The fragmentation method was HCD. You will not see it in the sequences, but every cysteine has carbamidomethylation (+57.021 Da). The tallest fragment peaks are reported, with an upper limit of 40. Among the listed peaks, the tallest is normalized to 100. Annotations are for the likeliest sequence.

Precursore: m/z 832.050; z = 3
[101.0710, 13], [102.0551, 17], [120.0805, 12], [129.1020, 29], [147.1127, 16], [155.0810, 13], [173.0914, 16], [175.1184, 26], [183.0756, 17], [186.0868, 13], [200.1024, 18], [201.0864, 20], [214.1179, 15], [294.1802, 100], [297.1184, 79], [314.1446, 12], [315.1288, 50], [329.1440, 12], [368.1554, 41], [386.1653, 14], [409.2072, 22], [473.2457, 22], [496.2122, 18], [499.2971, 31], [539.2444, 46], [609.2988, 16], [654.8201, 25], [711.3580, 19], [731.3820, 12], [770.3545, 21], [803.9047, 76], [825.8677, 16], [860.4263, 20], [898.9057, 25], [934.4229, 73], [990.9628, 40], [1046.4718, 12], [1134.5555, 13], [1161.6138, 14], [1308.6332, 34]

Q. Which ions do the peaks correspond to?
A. 175.1184 is y1 +R, 499.2971 is y4 +PVQ, 731.3820 is y6 +MT, 860.4263 is y7 +E, 1308.6332 is y11, 654.8201 is y11²⁺, 770.3545 is y13²⁺ +AC, 898.9057 is y15²⁺ +EQ, 934.4229 is y16²⁺ +A, 990.9628 is y17²⁺ +L, 201.0864 is b2 +EA, 315.1288 is b3 +N, 386.1653 is b4 +A, 825.8677 is y14-NH3²⁺, 1046.4718 is y18-NH3²⁺, 183.0756 is b2-H2O, 297.1184 is b3-H2O, 368.1554 is b4-H2O, 496.2122 is b5-H2O, 609.2988 is b6-H2O, 102.0551 is a1, 173.0914 is a2, 186.0868 is int AN, 200.1024 is int AQ, 314.1446 is int NAQ, 329.1440 is int AEQ, 101.0710 is imm(Q)

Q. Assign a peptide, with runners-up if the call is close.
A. EANAQLAEQACPHDVEMTPVQR, 99%